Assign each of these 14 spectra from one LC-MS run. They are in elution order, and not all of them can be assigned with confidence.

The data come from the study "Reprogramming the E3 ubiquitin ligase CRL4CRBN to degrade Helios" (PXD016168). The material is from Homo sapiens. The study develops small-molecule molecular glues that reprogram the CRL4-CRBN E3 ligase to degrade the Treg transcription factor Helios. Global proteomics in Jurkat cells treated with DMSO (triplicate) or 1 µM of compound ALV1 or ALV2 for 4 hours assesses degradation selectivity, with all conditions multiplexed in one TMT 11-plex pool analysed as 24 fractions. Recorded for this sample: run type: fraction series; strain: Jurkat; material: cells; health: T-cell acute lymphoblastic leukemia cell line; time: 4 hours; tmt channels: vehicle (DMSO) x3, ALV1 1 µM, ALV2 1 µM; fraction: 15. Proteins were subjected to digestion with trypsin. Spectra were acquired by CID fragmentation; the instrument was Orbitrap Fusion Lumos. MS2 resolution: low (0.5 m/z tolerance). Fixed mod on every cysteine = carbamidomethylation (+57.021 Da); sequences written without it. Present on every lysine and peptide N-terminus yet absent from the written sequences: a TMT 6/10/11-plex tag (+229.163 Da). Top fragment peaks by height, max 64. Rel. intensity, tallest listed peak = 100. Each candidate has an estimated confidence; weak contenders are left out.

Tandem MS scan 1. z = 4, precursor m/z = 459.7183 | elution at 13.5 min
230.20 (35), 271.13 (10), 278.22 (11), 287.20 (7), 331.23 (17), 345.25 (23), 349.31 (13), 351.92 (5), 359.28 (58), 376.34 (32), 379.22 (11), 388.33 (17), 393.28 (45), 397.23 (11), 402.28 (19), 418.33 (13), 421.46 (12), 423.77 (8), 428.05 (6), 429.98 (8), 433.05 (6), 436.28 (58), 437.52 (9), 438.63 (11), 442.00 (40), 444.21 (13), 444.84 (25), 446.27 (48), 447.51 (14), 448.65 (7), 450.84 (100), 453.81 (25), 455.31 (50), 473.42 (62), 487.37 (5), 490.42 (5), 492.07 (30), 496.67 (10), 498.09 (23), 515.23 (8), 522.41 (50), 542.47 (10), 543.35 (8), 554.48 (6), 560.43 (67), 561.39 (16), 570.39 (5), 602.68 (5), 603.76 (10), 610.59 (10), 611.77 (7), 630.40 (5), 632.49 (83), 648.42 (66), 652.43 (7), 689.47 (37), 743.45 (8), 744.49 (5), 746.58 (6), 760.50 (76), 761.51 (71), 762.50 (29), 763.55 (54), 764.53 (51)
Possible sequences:
1. DYTYRDYGHSSSR - 0.95
Modified residues: only the fixed ones
Theoretical neutral mass: 1834.8437 Da
Precursor error: +0.2 ppm
Cleavages seen: 6 of 12
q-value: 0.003
Measured neutral mass: 1834.844 Da
Interpreted peaks:
- 287.20: y5++
- 331.23: y3-H2O
- 345.25: b1
- 349.31: y3
- 397.23: y7++
- 436.28: y4
- 498.09: y12+++
- 522.41: b6++
- 603.76: b7++
- 630.40: y6
- 632.49: b8++
- 746.58: y12++

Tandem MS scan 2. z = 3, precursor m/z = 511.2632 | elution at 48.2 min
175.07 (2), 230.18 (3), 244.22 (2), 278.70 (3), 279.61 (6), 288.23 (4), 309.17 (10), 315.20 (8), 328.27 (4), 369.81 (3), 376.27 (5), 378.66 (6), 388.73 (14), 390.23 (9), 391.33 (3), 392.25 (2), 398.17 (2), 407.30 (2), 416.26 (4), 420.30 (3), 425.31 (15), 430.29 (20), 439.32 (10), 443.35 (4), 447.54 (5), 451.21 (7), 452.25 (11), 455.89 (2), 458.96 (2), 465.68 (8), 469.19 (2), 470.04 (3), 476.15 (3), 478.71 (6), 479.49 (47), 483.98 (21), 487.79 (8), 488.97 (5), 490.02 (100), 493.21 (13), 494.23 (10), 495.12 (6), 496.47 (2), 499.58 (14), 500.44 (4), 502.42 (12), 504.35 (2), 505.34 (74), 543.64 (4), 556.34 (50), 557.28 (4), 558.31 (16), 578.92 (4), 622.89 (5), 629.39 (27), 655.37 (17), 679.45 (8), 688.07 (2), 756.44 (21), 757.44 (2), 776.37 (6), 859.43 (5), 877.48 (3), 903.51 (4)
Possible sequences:
1. CPAAM[+15.9949]TVMHLR - 0.99
Modified residues: oxidation on M5
Theoretical neutral mass: 1530.7672 Da
Precursor error: +0.4 ppm
Cleavages seen: 9 of 10
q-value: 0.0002
Measured neutral mass: 1530.768 Da
Interpreted peaks:
- 175.07: y1
- 278.70: y4++
- 288.23: y2
- 315.20: b4++
- 328.27: y5++
- 388.73: b5++
- 390.23: b1
- 391.33: b1 M+1
- 407.30: y3-H2O
- 425.31: y3
- 430.29: b6-H2O++
- 439.32: b6++
- 452.25: y7++
- 487.79: y8++
- 505.34: precursor-H2O+++
- 556.34: y4
- 557.28: y4 M+1
- 558.31: b3
- 622.89: b9++
- 629.39: b4
- 655.37: y5
- 679.45: b10++
- 756.44: y6
- 757.44: y6 M+1
- 776.37: b5
- 859.43: b6-H2O
- 877.48: b6
- 903.51: y7

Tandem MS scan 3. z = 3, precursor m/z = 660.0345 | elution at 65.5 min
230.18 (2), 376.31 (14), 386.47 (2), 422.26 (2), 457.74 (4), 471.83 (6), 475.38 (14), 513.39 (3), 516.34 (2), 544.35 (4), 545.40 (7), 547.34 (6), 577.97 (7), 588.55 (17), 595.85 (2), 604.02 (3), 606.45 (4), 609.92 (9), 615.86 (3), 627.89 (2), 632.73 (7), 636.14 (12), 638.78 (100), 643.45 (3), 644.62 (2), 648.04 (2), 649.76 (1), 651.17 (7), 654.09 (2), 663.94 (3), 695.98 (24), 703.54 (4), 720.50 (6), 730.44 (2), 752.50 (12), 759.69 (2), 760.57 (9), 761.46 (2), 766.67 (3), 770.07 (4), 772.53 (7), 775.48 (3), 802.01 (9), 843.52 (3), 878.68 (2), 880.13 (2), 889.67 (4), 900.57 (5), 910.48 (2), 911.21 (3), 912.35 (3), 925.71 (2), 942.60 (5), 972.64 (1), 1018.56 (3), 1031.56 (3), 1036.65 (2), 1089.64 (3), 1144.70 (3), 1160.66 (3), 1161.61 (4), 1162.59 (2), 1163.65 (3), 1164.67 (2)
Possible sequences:
1. RPASMAVM[+15.9949]EGDLVK - 0.99
Modified residues: oxidation on M8
Theoretical neutral mass: 1977.0793 Da
Precursor error: +1.2 ppm
Cleavages seen: 9 of 13
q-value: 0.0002
Measured neutral mass: 1977.082 Da
Interpreted peaks:
- 376.31: y1
- 471.83: b7++
- 475.38: y2
- 545.40: b8++
- 588.55: y3
- 604.02: y9++
- 609.92: b9++
- 638.78: b10++
- 695.98: b11++
- 703.54: y4
- 752.50: b12++
- 760.57: y5
- 761.46: y5 M+1
- 772.53: b5
- 802.01: b13++
- 843.52: b6
- 889.67: y6
- 942.60: b7
- 1036.65: y7
- 1089.64: b8

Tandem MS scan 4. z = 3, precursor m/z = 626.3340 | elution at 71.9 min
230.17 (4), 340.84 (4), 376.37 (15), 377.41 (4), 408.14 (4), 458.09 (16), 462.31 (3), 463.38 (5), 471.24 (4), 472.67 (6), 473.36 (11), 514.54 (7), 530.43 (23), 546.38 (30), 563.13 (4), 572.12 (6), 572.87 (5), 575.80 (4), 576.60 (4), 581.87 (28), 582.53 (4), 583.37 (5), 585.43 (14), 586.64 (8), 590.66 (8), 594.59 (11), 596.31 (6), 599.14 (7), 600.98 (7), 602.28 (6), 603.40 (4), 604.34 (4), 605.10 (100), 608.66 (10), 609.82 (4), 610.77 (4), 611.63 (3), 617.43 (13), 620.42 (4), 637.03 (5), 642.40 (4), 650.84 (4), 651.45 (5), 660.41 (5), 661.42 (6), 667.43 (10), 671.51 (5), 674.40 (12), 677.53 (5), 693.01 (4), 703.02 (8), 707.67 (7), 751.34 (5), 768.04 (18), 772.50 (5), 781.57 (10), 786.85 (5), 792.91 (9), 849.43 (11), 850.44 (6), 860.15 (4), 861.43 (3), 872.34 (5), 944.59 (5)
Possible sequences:
1. TQLVTM[+15.9949]CHMGPK - 0.50
2. TQLVTMCHM[+15.9949]GPK - 0.45
Measured neutral mass: 1875.980 Da
Interpreted peaks (best match):
- 376.37: y1
- 377.41: y1 M+1
- 473.36: y2
- 530.43: y3
- 608.66: b8++
- 661.42: y4
- 671.51: b4
- 674.40: b9++
- 703.02: b10++
- 772.50: b5
- 781.57: y5-NH3

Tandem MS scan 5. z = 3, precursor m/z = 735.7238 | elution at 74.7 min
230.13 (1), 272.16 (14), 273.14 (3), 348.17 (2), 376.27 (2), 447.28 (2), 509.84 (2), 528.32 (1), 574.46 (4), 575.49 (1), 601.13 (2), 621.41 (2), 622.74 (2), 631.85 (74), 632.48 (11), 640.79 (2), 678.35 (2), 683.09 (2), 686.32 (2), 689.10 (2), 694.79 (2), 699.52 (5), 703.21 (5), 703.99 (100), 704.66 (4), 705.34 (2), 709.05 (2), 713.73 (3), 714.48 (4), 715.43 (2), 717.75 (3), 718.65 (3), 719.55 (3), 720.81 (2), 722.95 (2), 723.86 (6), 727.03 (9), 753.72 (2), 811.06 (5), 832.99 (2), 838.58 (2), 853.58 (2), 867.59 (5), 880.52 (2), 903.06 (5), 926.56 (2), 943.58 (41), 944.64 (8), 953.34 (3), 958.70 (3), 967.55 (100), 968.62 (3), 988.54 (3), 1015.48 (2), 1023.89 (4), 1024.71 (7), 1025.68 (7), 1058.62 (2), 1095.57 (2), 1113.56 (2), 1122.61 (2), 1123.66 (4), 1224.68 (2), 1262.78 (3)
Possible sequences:
1. SESQKEDPFNIAEPR - 0.99
Modified residues: only the fixed ones
Theoretical neutral mass: 2204.1479 Da
Precursor error: +0.8 ppm
Cleavages seen: 8 of 14
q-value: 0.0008
Measured neutral mass: 2204.150 Da
Interpreted peaks:
- 272.16: y2
- 574.46: b6++
- 631.85: b7++
- 699.52: y6
- 811.06: b10++
- 867.59: b11++
- 880.52: y13++
- 903.06: b12++
- 926.56: y8-NH3
- 943.58: y8
- 944.64: y8 M+1
- 958.70: b13-H2O++
- 967.55: b13++
- 1058.62: y9
- 1262.78: b7

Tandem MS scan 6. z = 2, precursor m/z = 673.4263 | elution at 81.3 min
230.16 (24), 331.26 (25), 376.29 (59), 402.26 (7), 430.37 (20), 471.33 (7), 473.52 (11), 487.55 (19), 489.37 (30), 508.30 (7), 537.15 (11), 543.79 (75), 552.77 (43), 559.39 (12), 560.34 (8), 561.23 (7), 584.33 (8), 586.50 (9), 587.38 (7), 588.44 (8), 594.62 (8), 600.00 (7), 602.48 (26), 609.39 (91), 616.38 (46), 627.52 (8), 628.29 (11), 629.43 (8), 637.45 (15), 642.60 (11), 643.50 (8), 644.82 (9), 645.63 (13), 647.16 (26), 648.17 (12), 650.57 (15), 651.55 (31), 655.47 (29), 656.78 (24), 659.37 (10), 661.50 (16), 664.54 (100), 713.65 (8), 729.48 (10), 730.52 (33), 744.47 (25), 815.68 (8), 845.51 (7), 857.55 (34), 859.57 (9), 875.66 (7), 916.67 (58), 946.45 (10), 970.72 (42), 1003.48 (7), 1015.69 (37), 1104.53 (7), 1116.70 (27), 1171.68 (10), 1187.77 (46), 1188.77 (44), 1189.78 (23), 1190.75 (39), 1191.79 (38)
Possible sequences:
1. TVGEQLLK - 0.99
Modified residues: only the fixed ones
Theoretical neutral mass: 1344.8382 Da
Precursor error: -0.1 ppm
Cleavages seen: 7 of 7
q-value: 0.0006
Measured neutral mass: 1344.838 Da
Interpreted peaks:
- 331.26: b1
- 376.29: y1
- 402.26: a2
- 430.37: b2
- 471.33: y2-H2O
- 489.37: y2
- 508.30: y7++
- 584.33: y3-H2O
- 588.44: a4
- 602.48: y3
- 616.38: b4
- 664.54: precursor-H2O++
- 713.65: y4-NH3
- 730.52: y4
- 744.47: b5
- 857.55: b6
- 859.57: y5
- 916.67: y6
- 970.72: b7
- 1015.69: y7

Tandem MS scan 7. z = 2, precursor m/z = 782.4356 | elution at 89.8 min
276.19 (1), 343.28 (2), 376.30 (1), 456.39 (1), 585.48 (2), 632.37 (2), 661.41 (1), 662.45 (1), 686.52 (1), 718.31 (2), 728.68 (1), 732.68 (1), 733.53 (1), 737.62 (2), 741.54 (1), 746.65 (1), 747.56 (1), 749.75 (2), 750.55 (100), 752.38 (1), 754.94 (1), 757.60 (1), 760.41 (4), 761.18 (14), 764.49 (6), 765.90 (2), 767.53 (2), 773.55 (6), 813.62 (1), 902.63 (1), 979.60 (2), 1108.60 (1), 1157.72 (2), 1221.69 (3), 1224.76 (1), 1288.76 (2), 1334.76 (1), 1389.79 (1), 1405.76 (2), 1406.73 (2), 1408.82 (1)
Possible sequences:
1. ILETVM[+15.9949]VQETR - 0.99
Modified residues: oxidation on M6
Theoretical neutral mass: 1562.8541 Da
Precursor error: +1.6 ppm
Cleavages seen: 2 of 10
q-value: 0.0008
Measured neutral mass: 1562.857 Da
Interpreted peaks:
- 585.48: b3
- 773.55: precursor-H2O++
- 1221.69: y10

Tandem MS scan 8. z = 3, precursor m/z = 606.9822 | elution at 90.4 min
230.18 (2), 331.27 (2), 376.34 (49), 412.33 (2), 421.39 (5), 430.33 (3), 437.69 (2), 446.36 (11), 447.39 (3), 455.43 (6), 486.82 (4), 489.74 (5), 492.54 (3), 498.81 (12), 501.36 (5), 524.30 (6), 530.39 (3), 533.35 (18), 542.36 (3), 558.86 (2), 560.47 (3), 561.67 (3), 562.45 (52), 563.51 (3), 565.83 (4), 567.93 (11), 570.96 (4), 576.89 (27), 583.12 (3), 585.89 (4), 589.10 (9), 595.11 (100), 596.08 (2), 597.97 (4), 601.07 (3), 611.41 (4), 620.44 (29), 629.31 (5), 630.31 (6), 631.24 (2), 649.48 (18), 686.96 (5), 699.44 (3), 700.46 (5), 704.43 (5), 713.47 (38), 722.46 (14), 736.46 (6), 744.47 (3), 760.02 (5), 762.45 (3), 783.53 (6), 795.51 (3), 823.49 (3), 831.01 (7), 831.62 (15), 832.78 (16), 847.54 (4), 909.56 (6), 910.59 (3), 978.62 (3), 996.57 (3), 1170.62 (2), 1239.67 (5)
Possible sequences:
1. DGVSSSFSSSSWK - 0.99
Modified residues: only the fixed ones
Theoretical neutral mass: 1817.9201 Da
Precursor error: +2.5 ppm
Cleavages seen: 8 of 12
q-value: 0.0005
Measured neutral mass: 1817.925 Da
Interpreted peaks:
- 376.34: y1
- 412.33: y5++
- 446.36: b7-H2O++
- 455.43: b7++
- 498.81: b8++
- 501.36: b3
- 533.35: b9-H2O++
- 542.36: b9++
- 562.45: y2
- 563.51: y2 M+1
- 576.89: b10-H2O++
- 585.89: b10++
- 620.44: b11-H2O++
- 649.48: y3
- 713.47: b12-H2O++
- 722.46: b12++
- 736.46: y4
- 744.47: b6-H2O
- 762.45: b6
- 823.49: y5
- 909.56: b7
- 996.57: b8
- 1170.62: b10
- 1239.67: b11-H2O

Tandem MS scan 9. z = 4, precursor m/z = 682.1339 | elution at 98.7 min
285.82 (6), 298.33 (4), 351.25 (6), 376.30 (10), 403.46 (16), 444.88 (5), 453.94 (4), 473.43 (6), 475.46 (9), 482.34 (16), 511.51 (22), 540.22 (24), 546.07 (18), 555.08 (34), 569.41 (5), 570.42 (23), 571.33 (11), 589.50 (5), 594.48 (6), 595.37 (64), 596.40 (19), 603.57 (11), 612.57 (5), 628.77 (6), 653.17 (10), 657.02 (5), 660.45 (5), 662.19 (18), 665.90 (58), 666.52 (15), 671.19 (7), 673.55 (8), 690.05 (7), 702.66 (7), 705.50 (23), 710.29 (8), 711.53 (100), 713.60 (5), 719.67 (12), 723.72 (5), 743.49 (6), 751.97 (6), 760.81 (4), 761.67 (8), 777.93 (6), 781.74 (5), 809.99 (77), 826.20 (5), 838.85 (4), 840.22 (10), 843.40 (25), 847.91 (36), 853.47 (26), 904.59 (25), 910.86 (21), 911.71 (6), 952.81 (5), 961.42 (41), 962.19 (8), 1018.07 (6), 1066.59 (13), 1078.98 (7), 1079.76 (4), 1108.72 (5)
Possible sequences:
1. DHIPITDSPVVVQQHM[+15.9949]LPPK - 0.99
Modified residues: oxidation on M16
Theoretical neutral mass: 2724.5039 Da
Precursor error: +1.0 ppm
Cleavages seen: 12 of 19
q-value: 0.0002
Measured neutral mass: 2724.506 Da
Interpreted peaks:
- 285.82: y3++
- 298.33: b3++
- 376.30: y1
- 403.46: b5++
- 453.94: b6++
- 473.43: y2
- 482.34: b2
- 511.51: b7++
- 540.22: y12+++
- 555.08: b8++
- 570.42: y3
- 571.33: y3 M+1
- 595.37: b3
- 596.40: b3 M+1
- 603.57: b9++
- 653.17: b10++
- 662.19: y9++
- 666.52: y4-NH3
- 711.53: y10++
- 719.67: b17+++
- 853.47: y13++
- 910.86: y14++
- 961.42: y15++
- 1066.59: y17++
- 1108.72: b8

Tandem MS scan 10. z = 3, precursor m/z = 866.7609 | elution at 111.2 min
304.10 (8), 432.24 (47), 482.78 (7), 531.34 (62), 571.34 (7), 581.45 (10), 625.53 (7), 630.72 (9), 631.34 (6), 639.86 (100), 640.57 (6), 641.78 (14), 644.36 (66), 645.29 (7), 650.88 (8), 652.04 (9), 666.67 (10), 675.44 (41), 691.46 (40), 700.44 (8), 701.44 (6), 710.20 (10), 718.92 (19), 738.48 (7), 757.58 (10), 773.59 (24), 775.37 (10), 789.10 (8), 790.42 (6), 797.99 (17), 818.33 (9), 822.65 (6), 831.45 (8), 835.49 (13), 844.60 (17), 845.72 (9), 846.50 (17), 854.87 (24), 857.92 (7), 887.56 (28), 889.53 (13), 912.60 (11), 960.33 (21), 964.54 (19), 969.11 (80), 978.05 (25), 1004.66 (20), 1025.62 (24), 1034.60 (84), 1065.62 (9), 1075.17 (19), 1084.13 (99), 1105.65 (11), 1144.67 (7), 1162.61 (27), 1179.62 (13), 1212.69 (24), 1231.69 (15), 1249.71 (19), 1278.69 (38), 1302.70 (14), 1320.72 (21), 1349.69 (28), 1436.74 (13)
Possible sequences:
1. ESANGFETNVASGTCSIIVQER - 0.99
Modified residues: only the fixed ones
Theoretical neutral mass: 2597.2594 Da
Precursor error: +0.6 ppm
Cleavages seen: 17 of 21
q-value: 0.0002
Measured neutral mass: 2597.261 Da
Interpreted peaks:
- 304.10: y2
- 432.24: y3
- 482.78: b7++
- 531.34: y4
- 625.53: y11++
- 631.34: b4
- 639.86: b10++
- 644.36: y5
- 645.29: y5 M+1
- 652.04: y12-H2O++
- 675.44: b11++
- 718.92: b12++
- 738.48: b13-H2O++
- 757.58: y6
- 789.10: b14-H2O++
- 797.99: b14++
- 818.33: y15++ or b6-NH3
- 835.49: b6
- 844.60: y7
- 845.72: y7 M+1
- 912.60: b16-H2O++
- 964.54: b7
- 969.11: b17-H2O++
- 978.05: b17++
- 1004.66: y8
- 1025.62: b18-H2O++
- 1034.60: b18++
- 1065.62: b8
- 1075.17: b19-H2O++
- 1084.13: b19++
- 1105.65: y9
- 1144.67: y10-H2O
- 1162.61: y10
- 1179.62: b9
- 1212.69: b21++
- 1231.69: y11-H2O
- 1249.71: y11
- 1278.69: b10
- 1302.70: y12-H2O
- 1320.72: y12
- 1349.69: b11
- 1436.74: b12

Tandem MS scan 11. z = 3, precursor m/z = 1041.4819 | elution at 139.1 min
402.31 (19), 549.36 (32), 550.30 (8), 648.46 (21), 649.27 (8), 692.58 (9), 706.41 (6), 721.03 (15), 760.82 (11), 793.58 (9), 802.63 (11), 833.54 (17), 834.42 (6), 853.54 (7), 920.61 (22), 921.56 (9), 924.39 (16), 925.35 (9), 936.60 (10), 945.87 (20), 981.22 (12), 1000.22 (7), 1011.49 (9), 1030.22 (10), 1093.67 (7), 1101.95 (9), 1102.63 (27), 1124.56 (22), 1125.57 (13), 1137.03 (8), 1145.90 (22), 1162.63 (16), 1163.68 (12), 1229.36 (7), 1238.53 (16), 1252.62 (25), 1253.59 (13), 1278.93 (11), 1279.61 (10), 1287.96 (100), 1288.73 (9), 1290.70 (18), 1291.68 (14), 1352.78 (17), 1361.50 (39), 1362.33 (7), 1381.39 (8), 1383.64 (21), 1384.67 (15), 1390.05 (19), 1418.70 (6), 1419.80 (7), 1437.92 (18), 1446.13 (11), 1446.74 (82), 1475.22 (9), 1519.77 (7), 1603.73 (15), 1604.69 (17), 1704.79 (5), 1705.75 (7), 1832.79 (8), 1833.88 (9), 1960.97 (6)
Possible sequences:
1. CDNSSMSLQMGYTQGANQSGQVFGLGR - 0.99
Modified residues: only the fixed ones
Theoretical neutral mass: 3121.4218 Da
Precursor error: +0.6 ppm
Cleavages seen: 18 of 26
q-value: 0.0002
Measured neutral mass: 3121.424 Da
Interpreted peaks:
- 402.31: y4
- 549.36: y5
- 550.30: y5 M+1
- 648.46: y6
- 649.27: y6 M+1
- 706.41: b4
- 721.03: b11++
- 760.82: y15++
- 802.63: b12++
- 833.54: y8
- 834.42: y8 M+1
- 920.61: y9
- 921.56: y9 M+1
- 924.39: b6
- 925.35: b6 M+1
- 945.87: b15++
- 981.22: b16++
- 1000.22: y19++
- 1011.49: b7
- 1101.95: b18++
- 1124.56: b8
- 1125.57: b8 M+1
- 1145.90: b19++
- 1162.63: y11
- 1163.68: y11 M+1
- 1229.36: b21-H2O++
- 1238.53: b21++
- 1252.62: b9 or y24++
- 1287.96: b22++
- 1290.70: y13
- 1291.68: y13 M+1
- 1361.50: b23++
- 1383.64: b10
- 1384.67: b10 M+1
- 1390.05: b24++
- 1418.70: y14
- 1446.13: b25++
- 1519.77: y15
- 1603.73: b12
- 1604.69: b12 M+1
- 1704.79: b13
- 1705.75: b13 M+1
- 1832.79: b14
- 1833.88: b14 M+1
- 1960.97: b16

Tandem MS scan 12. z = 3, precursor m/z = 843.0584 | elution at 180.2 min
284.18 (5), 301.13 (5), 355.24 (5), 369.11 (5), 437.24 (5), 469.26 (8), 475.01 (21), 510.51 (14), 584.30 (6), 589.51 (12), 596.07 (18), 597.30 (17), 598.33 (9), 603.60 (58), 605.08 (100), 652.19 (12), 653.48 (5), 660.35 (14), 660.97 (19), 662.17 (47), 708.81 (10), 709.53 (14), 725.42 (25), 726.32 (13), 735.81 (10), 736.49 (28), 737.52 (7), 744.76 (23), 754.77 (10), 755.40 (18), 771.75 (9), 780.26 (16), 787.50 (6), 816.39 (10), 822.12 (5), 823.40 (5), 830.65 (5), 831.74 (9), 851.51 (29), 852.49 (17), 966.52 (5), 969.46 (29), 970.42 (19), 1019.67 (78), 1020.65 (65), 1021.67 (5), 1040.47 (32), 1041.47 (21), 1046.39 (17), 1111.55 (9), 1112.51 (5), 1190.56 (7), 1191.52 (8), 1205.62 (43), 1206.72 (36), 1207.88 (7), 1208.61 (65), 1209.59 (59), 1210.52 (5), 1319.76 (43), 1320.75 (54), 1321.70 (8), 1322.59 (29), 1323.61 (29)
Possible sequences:
1. VFLM[+15.9949]DPAWNPAAEDQCFDR - 0.99
Modified residues: oxidation on M4
Theoretical neutral mass: 2526.1511 Da
Precursor error: +0.9 ppm
Cleavages seen: 13 of 18
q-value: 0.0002
Measured neutral mass: 2526.153 Da
Interpreted peaks:
- 437.24: y3
- 475.01: b6++
- 510.51: b7++
- 589.51: b3
- 597.30: y4
- 598.33: y4 M+1
- 603.60: b8++
- 605.08: y10++
- 660.35: b9++
- 662.17: y11++
- 708.81: b10++
- 725.42: y5
- 726.32: y5 M+1
- 736.49: b4
- 737.52: b4 M+1
- 744.76: b11++
- 754.77: y12++
- 780.26: b12++
- 823.40: y6-NH3
- 851.51: b5
- 852.49: b5 M+1
- 969.46: y7
- 970.42: y7 M+1
- 1019.67: b7
- 1020.65: b7 M+1
- 1040.47: y8
- 1041.47: y8 M+1
- 1046.39: b16++
- 1111.55: y9
- 1112.51: y9 M+1
- 1190.56: y10-H2O
- 1191.52: y10-NH3
- 1205.62: b8
- 1206.72: b8 M+1
- 1208.61: y10
- 1209.59: y10 M+1
- 1319.76: b9
- 1322.59: y11
- 1323.61: y11 M+1

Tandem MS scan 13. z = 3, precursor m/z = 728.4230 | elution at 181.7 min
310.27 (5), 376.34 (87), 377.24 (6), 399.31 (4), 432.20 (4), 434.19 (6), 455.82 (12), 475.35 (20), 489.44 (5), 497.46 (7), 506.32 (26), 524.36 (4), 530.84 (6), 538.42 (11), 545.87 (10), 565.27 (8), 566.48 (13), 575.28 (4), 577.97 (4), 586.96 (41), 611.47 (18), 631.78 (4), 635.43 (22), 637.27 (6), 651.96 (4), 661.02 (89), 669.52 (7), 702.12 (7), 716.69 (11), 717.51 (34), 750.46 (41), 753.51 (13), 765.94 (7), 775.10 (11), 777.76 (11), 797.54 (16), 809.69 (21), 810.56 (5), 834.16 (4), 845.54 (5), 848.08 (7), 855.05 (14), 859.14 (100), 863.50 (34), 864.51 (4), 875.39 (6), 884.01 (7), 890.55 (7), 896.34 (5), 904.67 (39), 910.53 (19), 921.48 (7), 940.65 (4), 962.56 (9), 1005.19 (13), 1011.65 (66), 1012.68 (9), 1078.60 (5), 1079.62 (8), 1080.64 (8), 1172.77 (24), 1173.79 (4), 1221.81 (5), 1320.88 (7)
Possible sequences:
1. EPNVQLTPLVIDCVK - 0.99
Modified residues: only the fixed ones
Theoretical neutral mass: 2182.2437 Da
Precursor error: +1.6 ppm
Cleavages seen: 11 of 14
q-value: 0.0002
Measured neutral mass: 2182.247 Da
Interpreted peaks:
- 376.34: y1
- 377.24: y1 M+1
- 455.82: b6++
- 475.35: y2
- 497.46: b7-H2O++
- 506.32: b7++
- 538.42: y7++
- 545.87: b8-H2O++
- 577.97: y8-H2O++
- 586.96: y8++
- 611.47: b9++
- 635.43: y3
- 651.96: b10-H2O++
- 661.02: b10++
- 669.52: b4
- 717.51: b11++
- 750.46: y4
- 775.10: b12++
- 797.54: b5
- 845.54: y5-H2O
- 855.05: b13++
- 863.50: y5
- 904.67: b14++
- 910.53: b6
- 962.56: y6
- 1011.65: b7
- 1012.68: b7 M+1
- 1080.64: a8
- 1172.77: y8
- 1173.79: y8 M+1
- 1221.81: b9
- 1320.88: b10

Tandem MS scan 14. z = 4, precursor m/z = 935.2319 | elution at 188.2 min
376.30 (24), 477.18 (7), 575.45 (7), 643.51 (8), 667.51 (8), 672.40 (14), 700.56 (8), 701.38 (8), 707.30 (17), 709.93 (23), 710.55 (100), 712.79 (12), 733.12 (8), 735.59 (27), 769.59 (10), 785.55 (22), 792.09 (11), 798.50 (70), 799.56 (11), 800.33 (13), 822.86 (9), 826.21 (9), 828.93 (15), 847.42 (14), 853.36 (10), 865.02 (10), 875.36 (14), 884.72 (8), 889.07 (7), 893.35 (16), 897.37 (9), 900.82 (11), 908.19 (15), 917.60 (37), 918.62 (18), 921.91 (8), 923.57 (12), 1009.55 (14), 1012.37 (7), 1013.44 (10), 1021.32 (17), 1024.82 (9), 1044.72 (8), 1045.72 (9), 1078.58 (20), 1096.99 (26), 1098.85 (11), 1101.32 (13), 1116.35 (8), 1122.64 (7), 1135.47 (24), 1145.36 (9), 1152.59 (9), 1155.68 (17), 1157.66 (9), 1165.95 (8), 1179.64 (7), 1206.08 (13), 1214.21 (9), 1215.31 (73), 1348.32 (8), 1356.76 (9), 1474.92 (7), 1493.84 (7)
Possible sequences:
1. LMTPEM[+15.9949]FSEILCDDLDLNPLTFVPAIASAIR - 0.80
2. LM[+15.9949]TPEMFSEILCDDLDLNPLTFVPAIASAIR - 0.10
Measured neutral mass: 3736.898 Da
Interpreted peaks (best match):
- 575.45: b3
- 672.40: b4
- 701.38: y7
- 735.59: y14++
- 769.59: b11++
- 792.09: y15++
- 798.50: y8
- 799.56: y8 M+1
- 897.37: y9 or y17-H2O++
- 1021.32: y19++ or b15++
- 1044.72: y10
- 1078.58: b16++
- 1101.32: y20++
- 1135.47: b17++
- 1157.66: y21++
- 1214.21: y22++